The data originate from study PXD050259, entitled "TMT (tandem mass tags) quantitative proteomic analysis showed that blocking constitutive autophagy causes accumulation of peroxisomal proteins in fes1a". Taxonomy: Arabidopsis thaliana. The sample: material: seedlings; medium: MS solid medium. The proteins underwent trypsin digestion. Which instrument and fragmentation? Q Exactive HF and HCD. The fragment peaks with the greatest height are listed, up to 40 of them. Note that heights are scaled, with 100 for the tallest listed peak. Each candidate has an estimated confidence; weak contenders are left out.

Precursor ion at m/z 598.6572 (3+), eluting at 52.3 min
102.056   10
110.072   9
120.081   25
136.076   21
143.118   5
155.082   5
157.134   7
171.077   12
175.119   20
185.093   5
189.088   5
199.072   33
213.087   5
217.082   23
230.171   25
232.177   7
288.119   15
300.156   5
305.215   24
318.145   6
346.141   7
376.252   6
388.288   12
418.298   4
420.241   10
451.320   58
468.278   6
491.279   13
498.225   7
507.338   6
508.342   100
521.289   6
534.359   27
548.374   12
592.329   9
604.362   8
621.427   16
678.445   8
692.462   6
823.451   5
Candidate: TDALDAAGNTTAAIGK[+304.2071]
Estimated probability: 90%
Alternatives: none found
Elemental formula: C69[13C]7H129N19[15N]2O28; Calculated mass: 1792.9491 Da; Error: +0.3 ppm; Matched intensity: 49%; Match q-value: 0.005; Residues the ladder does not order: T1-D2, L4-A12
Peak identities: 508.34 is y(2) | 451.32 is y(1) | 199.07 is b(2)-18 | 305.22 is tag ion | 217.08 is b(2) | 621.43 is y(3) | 288.12 is b(3) | 498.23 is b(5)-18 | 692.46 is y(4) | 189.09 is a(2) | 300.16 is internal-DAL